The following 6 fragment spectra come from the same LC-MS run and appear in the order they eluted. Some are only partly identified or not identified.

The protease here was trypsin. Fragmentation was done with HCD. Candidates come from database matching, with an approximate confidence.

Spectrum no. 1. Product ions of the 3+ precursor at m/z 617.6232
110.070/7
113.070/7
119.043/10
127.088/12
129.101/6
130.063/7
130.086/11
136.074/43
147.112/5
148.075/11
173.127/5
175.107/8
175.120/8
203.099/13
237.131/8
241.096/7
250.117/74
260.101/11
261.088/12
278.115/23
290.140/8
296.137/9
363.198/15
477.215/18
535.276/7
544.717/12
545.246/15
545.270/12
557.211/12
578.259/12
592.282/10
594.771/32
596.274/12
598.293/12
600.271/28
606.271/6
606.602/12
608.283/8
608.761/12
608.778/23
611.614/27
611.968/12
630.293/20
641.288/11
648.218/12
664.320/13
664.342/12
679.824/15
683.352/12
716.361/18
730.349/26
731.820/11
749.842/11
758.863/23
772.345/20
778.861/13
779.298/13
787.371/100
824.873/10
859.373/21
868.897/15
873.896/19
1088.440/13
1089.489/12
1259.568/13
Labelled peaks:
- imm H, 110.070
- imm Y, 136.074
- y1, 175.120
- a2, 250.117
- b2-H2O, 260.101
- b2-NH3, 261.088
- b2, 278.115
- GHT internal, 296.137
- y3, 477.215
- y9++, 545.246
- b6, 592.282
- y10++, 594.771
- parent-H2O+++, 611.614
- y11++, 630.293
- y12++, 679.824
- y13++, 730.349
- y14++, 758.863
- y6, 772.345
- y15-NH3++, 778.861
- y15++, 787.371
- y7, 859.373
- y16++, 868.897
- y9, 1089.489
- y11, 1259.568
ID: NYGGTVAVTESGHTC[+71.0371]QR - 75% / something else - 25%

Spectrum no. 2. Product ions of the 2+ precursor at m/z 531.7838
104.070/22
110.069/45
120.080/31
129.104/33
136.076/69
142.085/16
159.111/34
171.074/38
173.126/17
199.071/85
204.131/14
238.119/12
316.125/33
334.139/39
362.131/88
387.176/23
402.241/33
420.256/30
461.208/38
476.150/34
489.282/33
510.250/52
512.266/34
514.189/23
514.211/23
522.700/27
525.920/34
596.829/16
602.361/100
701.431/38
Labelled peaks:
- imm Y, 136.076
- a2, 171.074
- b2, 199.071
- a3, 334.139
- b3, 362.131
- y3, 402.241
- b4, 461.208
- y4, 489.282
- y5, 602.361
- y6, 701.431
ID: [+26.0157]-DGYVLSLNR - 90%
Mods: an acetaldehyde adduct on the N-terminus; Explained intensity: 50%

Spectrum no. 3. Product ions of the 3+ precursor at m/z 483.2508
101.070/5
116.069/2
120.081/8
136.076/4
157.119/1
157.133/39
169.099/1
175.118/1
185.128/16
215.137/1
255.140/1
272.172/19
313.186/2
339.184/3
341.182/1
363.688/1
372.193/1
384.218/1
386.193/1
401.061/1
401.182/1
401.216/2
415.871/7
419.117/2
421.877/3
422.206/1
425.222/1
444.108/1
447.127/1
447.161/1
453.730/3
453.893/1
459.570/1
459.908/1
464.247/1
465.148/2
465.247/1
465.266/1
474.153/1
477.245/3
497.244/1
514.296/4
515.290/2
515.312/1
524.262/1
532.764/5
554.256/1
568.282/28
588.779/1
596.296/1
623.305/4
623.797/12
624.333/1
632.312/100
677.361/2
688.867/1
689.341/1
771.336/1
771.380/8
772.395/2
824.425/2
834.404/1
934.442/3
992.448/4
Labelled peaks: no assignments
ID: unknown

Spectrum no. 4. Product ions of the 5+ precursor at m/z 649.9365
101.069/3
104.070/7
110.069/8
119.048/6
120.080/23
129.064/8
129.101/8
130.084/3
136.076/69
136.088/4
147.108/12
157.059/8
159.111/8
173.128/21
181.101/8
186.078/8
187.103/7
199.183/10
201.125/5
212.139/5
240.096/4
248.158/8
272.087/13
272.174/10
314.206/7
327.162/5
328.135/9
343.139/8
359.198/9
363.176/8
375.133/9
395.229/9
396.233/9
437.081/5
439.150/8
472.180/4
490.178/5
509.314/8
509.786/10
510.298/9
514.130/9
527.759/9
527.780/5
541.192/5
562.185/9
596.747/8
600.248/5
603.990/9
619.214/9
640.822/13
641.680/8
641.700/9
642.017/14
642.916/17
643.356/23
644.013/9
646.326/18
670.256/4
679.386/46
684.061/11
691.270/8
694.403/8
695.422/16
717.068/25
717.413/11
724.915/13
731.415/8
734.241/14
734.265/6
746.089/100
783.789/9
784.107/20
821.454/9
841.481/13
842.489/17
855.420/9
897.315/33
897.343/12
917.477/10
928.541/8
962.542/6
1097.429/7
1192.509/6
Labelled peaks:
- imm H, 110.069
- y1-H2O, 129.101
- y1-NH3, 130.084
- imm Y, 136.076
- LSL internal, 314.206
- C[+71.0371]AE internal, 375.133
- b4, 490.178
- y9++, 527.780
- y15+++, 603.990
- b5, 619.214
- y16+++, 641.680
- y16+++ isotope, 642.017
- parent-H2O^5, 646.326
- y17+++, 679.386
- y18+++, 717.068
- b6, 734.241
- y19+++, 746.089
- y20+++, 783.789
- b7, 897.315
- y8, 917.477
- b9, 1097.429
- b10-H2O, 1192.509
ID: M[+15.9949]PC[+71.0371]AEDYLSLILNRLC[+57.0215]VLHEKTPVSEK - 35% / something else - 65%

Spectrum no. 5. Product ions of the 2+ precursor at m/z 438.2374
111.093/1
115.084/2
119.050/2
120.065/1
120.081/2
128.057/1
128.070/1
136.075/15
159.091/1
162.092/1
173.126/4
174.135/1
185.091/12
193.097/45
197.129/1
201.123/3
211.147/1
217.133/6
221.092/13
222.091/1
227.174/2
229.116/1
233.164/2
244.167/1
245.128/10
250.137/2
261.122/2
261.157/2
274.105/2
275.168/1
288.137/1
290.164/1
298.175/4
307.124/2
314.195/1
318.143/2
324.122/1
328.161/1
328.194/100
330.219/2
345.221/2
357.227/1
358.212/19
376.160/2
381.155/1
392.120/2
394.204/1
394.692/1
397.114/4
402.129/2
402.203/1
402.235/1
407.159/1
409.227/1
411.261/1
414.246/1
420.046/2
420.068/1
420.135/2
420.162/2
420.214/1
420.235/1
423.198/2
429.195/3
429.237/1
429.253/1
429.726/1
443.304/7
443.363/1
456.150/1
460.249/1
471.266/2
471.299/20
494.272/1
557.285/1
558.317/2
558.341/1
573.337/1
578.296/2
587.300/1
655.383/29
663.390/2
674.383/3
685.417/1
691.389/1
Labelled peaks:
- imm F, 120.081
- imm Y, 136.075
- y2, 185.091
- a2, 193.097
- b2, 221.092
- y3, 298.175
- b3, 318.143
- PFI internal, 358.212
- y4, 411.261
- parent-H2O++, 429.237
- parent-NH3++, 429.726
- PFIL internal, 471.299
- b5, 578.296
- y6, 655.383
- a6, 663.390
- b6, 691.389
ID: GYPFILPS[-18.0106] - 85% / something else - 15%
Mods: dehydration on S8; Explained intensity: 44%

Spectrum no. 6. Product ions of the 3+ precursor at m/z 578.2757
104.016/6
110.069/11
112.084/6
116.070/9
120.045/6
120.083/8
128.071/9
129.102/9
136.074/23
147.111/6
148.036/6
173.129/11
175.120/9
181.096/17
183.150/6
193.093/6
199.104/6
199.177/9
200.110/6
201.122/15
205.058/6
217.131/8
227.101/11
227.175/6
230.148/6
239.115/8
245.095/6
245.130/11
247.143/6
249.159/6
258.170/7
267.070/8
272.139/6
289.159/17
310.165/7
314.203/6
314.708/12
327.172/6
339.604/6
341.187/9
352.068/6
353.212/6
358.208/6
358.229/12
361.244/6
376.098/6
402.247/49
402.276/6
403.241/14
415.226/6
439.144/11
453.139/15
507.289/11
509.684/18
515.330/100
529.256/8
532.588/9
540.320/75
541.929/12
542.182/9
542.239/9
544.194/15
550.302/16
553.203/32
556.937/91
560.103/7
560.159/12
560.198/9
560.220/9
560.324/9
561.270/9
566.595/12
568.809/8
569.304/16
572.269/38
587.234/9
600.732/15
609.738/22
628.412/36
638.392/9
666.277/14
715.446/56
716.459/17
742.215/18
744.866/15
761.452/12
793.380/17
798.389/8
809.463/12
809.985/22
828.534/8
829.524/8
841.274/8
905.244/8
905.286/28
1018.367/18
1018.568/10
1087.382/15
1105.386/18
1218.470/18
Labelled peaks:
- a1, 120.045
- imm Y, 136.074
- y1, 175.120
- b2-CH4SO, 181.096
- b2, 245.095
- y4++, 258.170
- y2-NH3, 272.139
- y2, 289.159
- y5++, 314.708
- y6++, 358.229
- y3, 402.247
- y4, 515.330
- y13+++, 529.256
- parent-CH4SO+++, 556.937
- parent-H2O+++, 572.269
- y5, 628.412
- y6, 715.446
- b6, 742.215
- y12++, 744.866
- y13++, 793.380
- y7, 828.534
- b7-CH4SO, 841.274
- b7, 905.286
- b8, 1018.367
- b9-H2O, 1087.382
- b9, 1105.386
- b10, 1218.470
ID: M[+15.9949]PC[+57.0215]AEDYLSLILNR + a sodium ion in place of a proton (+21.982 Da) (site open) - 90%